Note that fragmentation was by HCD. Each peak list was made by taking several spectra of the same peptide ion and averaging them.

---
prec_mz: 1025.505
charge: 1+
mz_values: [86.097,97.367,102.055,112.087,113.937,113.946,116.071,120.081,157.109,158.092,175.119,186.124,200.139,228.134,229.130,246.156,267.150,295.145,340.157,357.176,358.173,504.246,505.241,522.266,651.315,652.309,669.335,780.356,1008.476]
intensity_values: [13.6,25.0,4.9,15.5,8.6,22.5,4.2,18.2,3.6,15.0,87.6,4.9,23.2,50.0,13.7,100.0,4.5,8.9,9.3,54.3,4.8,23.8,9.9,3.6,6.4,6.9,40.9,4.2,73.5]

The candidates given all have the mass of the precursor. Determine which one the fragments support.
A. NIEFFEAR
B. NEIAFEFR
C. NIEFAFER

Candidate A. b and y ion matches: 9 for A, 3 for B and 6 for C.

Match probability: 0.99
Labelled peaks:
imm. L/I	86.097
imm. E	102.055
imm. R-NH3	112.087
imm. F	120.081
y1-H2O	157.109
y1	175.119
a2	200.139
b2	228.134
y2	246.156
int(FF-CO)	267.150
int(FF)	295.145
b3	357.176
b4	504.246
y4-NH3	505.241
y4	522.266
b5	651.315
y5-NH3	652.309
y5	669.335
b6	780.356
precursor-NH3	1008.476